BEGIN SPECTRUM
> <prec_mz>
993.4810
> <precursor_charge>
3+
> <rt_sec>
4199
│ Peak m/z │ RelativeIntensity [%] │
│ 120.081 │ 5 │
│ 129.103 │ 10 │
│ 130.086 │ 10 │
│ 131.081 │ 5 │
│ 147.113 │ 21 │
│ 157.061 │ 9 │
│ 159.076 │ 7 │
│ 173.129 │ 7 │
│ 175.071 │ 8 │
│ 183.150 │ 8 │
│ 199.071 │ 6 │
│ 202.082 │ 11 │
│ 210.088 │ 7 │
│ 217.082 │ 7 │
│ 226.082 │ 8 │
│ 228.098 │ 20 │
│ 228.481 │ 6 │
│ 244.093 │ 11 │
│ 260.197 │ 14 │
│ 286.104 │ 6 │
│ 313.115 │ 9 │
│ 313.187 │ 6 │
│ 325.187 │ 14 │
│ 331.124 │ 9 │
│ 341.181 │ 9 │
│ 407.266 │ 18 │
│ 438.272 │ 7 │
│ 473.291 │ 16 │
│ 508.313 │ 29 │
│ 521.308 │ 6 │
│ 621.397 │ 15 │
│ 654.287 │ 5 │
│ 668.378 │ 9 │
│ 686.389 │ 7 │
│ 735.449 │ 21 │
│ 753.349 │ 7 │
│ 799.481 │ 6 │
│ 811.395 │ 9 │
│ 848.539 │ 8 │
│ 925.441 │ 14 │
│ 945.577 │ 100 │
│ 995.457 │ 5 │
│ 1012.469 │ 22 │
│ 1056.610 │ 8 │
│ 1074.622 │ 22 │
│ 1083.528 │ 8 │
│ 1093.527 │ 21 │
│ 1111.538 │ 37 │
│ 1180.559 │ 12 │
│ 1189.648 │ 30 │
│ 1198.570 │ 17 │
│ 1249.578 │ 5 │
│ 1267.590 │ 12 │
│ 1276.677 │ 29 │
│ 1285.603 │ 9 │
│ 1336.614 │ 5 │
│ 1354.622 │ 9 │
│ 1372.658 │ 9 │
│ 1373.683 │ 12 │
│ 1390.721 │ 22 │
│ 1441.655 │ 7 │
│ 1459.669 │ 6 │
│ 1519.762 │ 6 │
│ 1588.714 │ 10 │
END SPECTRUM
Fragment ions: 147.113 [y1], 260.197 [y2], 407.266 [y3], 508.313 [y4], 621.397 [y5], 945.577 [y8], 473.291 [y8 2+], 1074.622 [y9], 1189.648 [y10], 1276.677 [y11], 1390.721 [y12], 1519.762 [y13], 159.076 [b2], 811.395 [b8], 925.441 [b9], 1012.469 [b10], 1111.538 [b11], 1198.570 [b12], 1285.603 [b13], 1459.669 [b15], 1588.714 [b16], 129.103 [y1-H2O], 130.086 [y1-NH3], 1056.610 [y9-H2O], 1373.683 [y12-NH3], 228.098 [b3-H2O], 341.181 [b4-H2O], 1093.527 [b11-H2O], 1180.559 [b12-H2O], 1267.590 [b13-H2O], 1354.622 [b14-H2O], 1441.655 [b15-H2O], 131.081 [a2], 157.061 [internal SS-H2O], 175.071 [internal SS], 199.071 [internal SE-H2O], 202.082 [internal NS], 217.082 [internal SE], 226.082 [internal EN-H2O], 244.093 [internal EN], 313.115 [internal SEN-H2O], 325.187 [internal PLN], 331.124 [internal SEN], 438.272 [internal PLNL], 686.389 [internal PLNLTF], 120.081 [imm F]
Top hit: ASSISLDHNSVSSSSENSDEPLNLTFIK (secure)
Modified residues: none; Monoisotopic mass: 2977.4153 Da; Precursor error: +2.0 ppm; Explained intensity: 84%; Cleavages seen: 18 of 27; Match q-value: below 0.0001; Protein match: Zinc finger E-box-binding homeobox 2 (ZEB2, O60315); Measured neutral mass: 2977.421 Da; Residues whose order the peaks leave open: A1-S2, S3-H8, P21-N23

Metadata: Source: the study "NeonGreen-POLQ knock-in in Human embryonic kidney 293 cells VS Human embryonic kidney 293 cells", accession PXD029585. The origin of the sample is Homo sapiens. The sample: strain: HEK-293T; material: nuclear extract; extract: mNeonGreen-Trap immunoprecipitation. Protein digestion was performed with trypsin. Instrument: Orbitrap Exploris 480; fragmentation: HCD.